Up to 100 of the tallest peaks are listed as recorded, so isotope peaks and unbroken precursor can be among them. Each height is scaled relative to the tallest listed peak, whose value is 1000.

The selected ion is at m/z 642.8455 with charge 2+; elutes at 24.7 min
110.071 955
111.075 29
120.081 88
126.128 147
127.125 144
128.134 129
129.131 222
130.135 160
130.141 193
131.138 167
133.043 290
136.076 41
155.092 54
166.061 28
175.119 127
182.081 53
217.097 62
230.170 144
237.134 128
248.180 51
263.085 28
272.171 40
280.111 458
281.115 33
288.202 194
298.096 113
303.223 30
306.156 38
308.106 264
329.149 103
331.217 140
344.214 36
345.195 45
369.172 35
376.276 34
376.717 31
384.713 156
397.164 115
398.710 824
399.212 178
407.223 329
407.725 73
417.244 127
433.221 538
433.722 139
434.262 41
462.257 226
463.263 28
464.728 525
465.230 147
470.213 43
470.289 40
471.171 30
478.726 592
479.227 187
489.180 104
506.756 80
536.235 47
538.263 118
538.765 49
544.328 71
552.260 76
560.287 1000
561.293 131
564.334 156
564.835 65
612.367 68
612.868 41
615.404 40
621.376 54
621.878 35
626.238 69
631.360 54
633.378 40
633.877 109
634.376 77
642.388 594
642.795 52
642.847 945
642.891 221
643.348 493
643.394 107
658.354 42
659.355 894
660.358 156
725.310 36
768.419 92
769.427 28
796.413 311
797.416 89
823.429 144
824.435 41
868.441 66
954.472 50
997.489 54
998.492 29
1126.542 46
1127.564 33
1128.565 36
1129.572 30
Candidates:
1. (tmt)-TMPPPDELR	0.90
Elemental formula: C53[13C]4H94N13[15N]O17S
Share of listed intensity explained: 25%
Bond coverage: 5 of 8
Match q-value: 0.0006
Precursor neutral mass: 1283.676 Da
Residues the ladder does not order: P3-D6
Peak assignments:
| m/z | ion |
|---|---|
| 642.85 | precursor^2+ |
| 643.35 | precursor^2+ isotope |
| 462.26 | b2 |
| 129.13 | reporter |
| 288.20 | y2 |
| 130.14 | reporter |
| 131.14 | reporter |
| 130.14 | reporter |
| 126.13 | reporter |
| 823.43 | y7 |
| 127.13 | reporter |
| 230.17 | cleaved tag |
| 331.22 | b1 |
| 128.13 | reporter |
| 417.24 | y3 |
| 175.12 | y1 |
| 868.44 | b6 |
| 997.49 | b7 |
| 954.47 | y8 |
| 434.26 | a2 |
| 824.44 | y7 isotope |
| 306.16 | y5-H2O^2+ |
| 303.22 | a1 |
| 998.49 | b7 isotope |
| 463.26 | b2 isotope |

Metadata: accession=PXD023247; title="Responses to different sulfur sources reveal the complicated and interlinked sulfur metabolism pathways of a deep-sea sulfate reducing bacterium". The sample was sourced from Oceanidesulfovibrio marinus. Sample details: run type: fraction series; strain: CS1; material: cells. Proteins were proteolysed with trypsin. These are HCD spectra acquired on Q Exactive Plus.